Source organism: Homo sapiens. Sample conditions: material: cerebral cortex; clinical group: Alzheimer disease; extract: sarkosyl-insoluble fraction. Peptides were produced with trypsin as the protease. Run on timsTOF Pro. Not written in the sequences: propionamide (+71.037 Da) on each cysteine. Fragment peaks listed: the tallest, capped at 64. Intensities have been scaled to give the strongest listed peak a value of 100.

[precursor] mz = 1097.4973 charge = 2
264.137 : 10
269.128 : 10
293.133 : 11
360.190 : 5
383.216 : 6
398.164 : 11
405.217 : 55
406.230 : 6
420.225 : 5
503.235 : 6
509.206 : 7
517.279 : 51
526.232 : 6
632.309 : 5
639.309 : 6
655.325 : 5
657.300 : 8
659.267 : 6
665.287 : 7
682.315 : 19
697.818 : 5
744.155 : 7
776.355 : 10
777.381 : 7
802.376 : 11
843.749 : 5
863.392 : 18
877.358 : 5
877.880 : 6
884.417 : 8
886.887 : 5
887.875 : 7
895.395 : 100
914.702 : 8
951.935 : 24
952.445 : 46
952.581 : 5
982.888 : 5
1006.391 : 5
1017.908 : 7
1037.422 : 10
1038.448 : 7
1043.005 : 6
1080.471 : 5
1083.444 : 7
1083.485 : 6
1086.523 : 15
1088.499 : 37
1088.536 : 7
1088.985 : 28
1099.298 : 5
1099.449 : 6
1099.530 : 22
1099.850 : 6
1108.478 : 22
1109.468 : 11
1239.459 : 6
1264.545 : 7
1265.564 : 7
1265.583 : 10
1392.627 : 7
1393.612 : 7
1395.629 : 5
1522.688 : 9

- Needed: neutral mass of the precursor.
  2192.980 Da, from (m/z − 1.00728) × 2.

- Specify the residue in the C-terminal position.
  K (lysine).

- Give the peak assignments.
  420.225 y3 +SWK
517.279 y4 +P
632.309 y5 +D
776.355 y7 +GS
863.392 y8 +S
1108.478 y10 +AC
1392.627 y13 +QGV
895.395 y17^2
951.935 y18^2 +L
405.217 b3 +QYL
802.376 b7
1086.523 b10 +QGV
886.887 y17-NH3^2
655.325 b6-H2O
264.137 a2
1088.499 precursor-H2O^2
1088.985 precursor-NH3^2
952.445 y18^2 iso1

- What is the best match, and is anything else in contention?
  - QYLPGNEQGVACSGSDPSWK (almost certain, 99%)

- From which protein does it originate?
  Probable cytosolic iron-sulfur protein assembly protein CIAO1 (CIAO1, O76071), residues 223 to 242.

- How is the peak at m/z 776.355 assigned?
  The peak at m/z 776.355 is assigned to y7, which represents the last 7 residues (GSDPSWK), charge 1+.

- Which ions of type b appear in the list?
  b3, b7 and b10.

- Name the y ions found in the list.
  y3, y4, y5, y7, y8, y10, y13, y17 and y18.